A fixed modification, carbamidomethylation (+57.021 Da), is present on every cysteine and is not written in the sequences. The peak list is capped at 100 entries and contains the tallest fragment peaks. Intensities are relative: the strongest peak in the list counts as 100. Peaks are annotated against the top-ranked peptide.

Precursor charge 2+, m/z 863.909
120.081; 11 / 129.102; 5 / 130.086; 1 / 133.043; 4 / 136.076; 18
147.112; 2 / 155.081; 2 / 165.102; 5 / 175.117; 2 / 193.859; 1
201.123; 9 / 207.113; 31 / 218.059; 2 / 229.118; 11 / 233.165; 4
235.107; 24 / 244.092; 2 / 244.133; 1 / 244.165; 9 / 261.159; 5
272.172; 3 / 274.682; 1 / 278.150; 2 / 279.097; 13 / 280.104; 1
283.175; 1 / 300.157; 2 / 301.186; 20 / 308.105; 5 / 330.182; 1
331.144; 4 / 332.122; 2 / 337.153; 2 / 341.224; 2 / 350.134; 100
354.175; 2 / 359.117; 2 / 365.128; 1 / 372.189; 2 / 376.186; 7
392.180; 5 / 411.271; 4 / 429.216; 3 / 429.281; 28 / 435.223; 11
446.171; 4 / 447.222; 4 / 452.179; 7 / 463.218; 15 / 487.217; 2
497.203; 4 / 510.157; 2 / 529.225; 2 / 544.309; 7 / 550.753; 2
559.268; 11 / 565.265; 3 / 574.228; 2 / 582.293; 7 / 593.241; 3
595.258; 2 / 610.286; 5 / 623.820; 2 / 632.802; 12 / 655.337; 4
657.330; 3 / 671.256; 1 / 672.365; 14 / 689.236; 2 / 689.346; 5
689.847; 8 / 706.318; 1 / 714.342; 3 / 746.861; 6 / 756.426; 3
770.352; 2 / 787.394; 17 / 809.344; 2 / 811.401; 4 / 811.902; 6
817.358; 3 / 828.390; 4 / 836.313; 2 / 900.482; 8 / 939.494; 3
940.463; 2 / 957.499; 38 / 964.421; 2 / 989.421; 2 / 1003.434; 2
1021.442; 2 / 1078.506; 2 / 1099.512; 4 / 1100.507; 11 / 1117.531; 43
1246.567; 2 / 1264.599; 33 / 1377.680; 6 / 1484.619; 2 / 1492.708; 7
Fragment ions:
147.112  y(1) +K
244.165  y(2) +P
301.186  y(3) +G
429.281  y(4) +K
544.309  y(5) +D
672.365  y(6) +Q
787.394  y(7) +D
900.482  y(8) +L
957.499  y(9) +G
1117.531  y(10) +C
559.268  y(10)++
1264.599  y(11) +F
632.802  y(11)++
1377.680  y(12) +L
689.346  y(12)++
1492.708  y(13) +D
746.861  y(13)++
828.390  y(14)++ +Y
235.107  b(2) +AY
350.134  b(3) +D
463.218  b(4) +L
610.286  b(5) +F
129.102  y(1)-H2O
130.086  y(1)-NH3
283.175  y(3)-H2O
411.271  y(4)-H2O
655.337  y(6)-NH3
939.494  y(9)-H2O
1099.512  y(10)-H2O
1100.507  y(10)-NH3
550.753  y(10)-NH3++
332.122  b(3)-H2O
207.113  a(2)
435.223  a(4)
582.293  a(5)
155.081  int. GP
201.123  int. DL-CO
218.059  int. CG
229.118  int. DL
233.165  int. LF-CO
244.092  int. DQ
261.159  int. LF
279.097  int. YD
308.105  int. FC
331.144  int. CGL
359.117  int. DQD
365.128  int. FCG
372.189  int. QDK
376.186  int. DLF
392.180  int. YDL
446.171  int. CGLD
487.217  int. DQDK
120.081  imm(F)
133.043  imm(C(cam))
136.076  imm(Y)
689.847  y(12)++ M+1
Possible sequences:
#1 AYDLFCGLDQDKGPK 0.99
Calculated mass: 1725.8032 Da; Cleavages seen: 14 of 14; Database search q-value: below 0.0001; Protein match: Sodium/glucose cotransporter 1 (Slc5a1, Q8C3K6); Location: 606-620; Measured neutral mass: 1725.803 Da; Residues the ladder does not order: none

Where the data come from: The sample was taken from Mus musculus. Sample details: genotype: wild type; material: intestine; extract: integral membrane fraction (carbonate-extracted); time: adult. Digestion was done with trypsin.